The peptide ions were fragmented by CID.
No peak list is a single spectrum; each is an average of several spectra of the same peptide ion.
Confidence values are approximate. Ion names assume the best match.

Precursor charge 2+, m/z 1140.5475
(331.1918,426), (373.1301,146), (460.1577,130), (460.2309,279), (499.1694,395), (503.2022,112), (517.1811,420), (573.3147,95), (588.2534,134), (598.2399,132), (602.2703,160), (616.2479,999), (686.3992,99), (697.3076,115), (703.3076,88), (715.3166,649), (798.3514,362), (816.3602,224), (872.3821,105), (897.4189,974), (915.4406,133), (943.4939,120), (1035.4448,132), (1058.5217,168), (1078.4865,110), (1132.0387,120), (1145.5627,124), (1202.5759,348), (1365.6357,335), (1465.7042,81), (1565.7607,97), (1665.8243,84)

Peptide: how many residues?
Its length is 23 residues.

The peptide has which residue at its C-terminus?
Lysine, K.

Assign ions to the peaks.
331.1918: y3
460.2309: y4
573.3147: y5
686.3992: y6
943.4939: y9
1058.5217: y10
1145.5627: y11
1202.5759: y12
1365.6357: y13
1565.7607: y15
373.1301: b4
460.1577: b5
517.1811: b6
616.2479: b7
715.3166: b8
816.3602: b9
915.4406: b10
1078.4865: b11
499.1694: b6-H2O
598.2399: b7-H2O
697.3076: b8-H2O
798.3514: b9-H2O
897.4189: b10-H2O
588.2534: a7

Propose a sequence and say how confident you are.
(+42.01)-ASDGSGVVTVYGSN(+0.98)GAELLEPSK - very high